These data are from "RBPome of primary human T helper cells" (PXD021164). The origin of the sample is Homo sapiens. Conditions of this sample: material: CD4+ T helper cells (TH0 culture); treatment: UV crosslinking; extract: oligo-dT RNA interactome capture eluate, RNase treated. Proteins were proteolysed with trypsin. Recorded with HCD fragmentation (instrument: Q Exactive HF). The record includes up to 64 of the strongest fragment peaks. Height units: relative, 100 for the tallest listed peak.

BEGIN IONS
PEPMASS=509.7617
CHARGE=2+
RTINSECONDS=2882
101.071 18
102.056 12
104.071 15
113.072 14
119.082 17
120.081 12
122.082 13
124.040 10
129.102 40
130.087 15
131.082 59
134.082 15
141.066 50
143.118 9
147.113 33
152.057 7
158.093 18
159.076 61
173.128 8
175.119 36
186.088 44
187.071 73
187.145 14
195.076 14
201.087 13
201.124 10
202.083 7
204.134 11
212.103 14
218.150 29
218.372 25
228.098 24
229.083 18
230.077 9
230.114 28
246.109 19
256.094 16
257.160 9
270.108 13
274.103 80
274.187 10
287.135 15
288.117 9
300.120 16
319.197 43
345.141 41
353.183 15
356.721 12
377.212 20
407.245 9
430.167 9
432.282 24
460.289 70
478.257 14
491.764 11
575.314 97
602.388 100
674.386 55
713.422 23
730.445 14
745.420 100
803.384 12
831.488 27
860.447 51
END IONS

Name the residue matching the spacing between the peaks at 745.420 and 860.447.
The observed gap, 115.027, agrees with the residue mass of aspartate (D), 115.027.

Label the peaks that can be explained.
y1 +R 175.119; y2 +V 274.187; y4 +SV 460.289; y5 +D 575.314; y6 +V 674.386; y7 +A 745.420; y8 +D 860.447; b1 +(cam)-T 159.076; b2 +D 274.103; b3 +A 345.141; y1-NH3 158.093; y2-NH3 257.160; b2-H2O 256.094; a1 131.082; a2 246.109; DA internal 187.071

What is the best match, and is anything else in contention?
(cam)-TDAVDSVVR
Est. probability: 90%

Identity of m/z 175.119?
What appears at m/z 175.119 is y1, namely the last residue (R), charge 1+.

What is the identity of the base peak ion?
That's y7 at m/z 745.420, in other words the last 7 residues (AVDSVVR), charge 1+.